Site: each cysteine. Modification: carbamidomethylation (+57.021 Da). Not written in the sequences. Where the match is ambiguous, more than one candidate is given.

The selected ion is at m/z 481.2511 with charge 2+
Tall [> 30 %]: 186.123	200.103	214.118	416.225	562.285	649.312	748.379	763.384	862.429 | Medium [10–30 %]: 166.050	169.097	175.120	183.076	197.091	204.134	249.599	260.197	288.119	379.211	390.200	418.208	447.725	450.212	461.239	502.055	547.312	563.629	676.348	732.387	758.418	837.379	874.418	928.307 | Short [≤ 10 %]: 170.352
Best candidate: VNVSTAGEGK
Posterior probability: 0.99
Precursor error: +0.0 ppm
Matched intensity: 44%
Backbone bonds with an ion: 7 of 9
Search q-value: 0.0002
Measured neutral mass: 960.488 Da
Residues the ladder does not order: G7-E8, G9-K10
Peak assignments:
- 186.123: a2
- 197.091: b2-NH3
- 204.134: y2
- 214.118: b2
- 390.200: y4
- 461.239: y5
- 562.285: y6
- 649.312: y7
- 748.379: y8
- 862.429: y9

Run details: Material from Nicotiana benthamiana was analysed. Enzyme used for proteolysis: trypsin. Fragment spectra were generated by HCD and measured on Q Exactive.